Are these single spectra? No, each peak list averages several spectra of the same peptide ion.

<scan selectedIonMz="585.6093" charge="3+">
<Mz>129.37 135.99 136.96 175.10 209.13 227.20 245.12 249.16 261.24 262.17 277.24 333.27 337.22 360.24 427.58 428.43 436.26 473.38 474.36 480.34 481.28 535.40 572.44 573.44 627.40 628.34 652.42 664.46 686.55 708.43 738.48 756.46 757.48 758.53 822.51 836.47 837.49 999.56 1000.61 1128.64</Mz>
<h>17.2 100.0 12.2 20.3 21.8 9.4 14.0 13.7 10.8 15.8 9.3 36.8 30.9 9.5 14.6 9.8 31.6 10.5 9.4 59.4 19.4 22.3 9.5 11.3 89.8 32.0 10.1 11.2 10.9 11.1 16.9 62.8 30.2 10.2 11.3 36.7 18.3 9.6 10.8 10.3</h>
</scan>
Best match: AHQVVEDGYEFFASR (99%)
Formula: C79H111N21O25 | Calculated mass: 1753.8060 Da | Backbone bonds with an ion: 12 of 14 | Protein's organism: Zea mays
What each peak is:
175.10	y1
262.17	y2
333.27	y3
480.34	y4
627.40	y5
756.46	y6
209.13	b2
337.22	b3
436.26	b4
535.40	b5
664.46	b6
836.47	b8
999.56	b9
1128.64	b10
245.12	y2-NH3
738.48	y6-H2O or b13-H2O++
135.99	Y immonium
481.28	y4 isotope
628.34	y5 isotope
757.48	y6 isotope
837.49	b8 isotope

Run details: Sample source (organism): Zea mays. Fragmentation: HCD. Fragment m/z values are accurate only to about 0.5.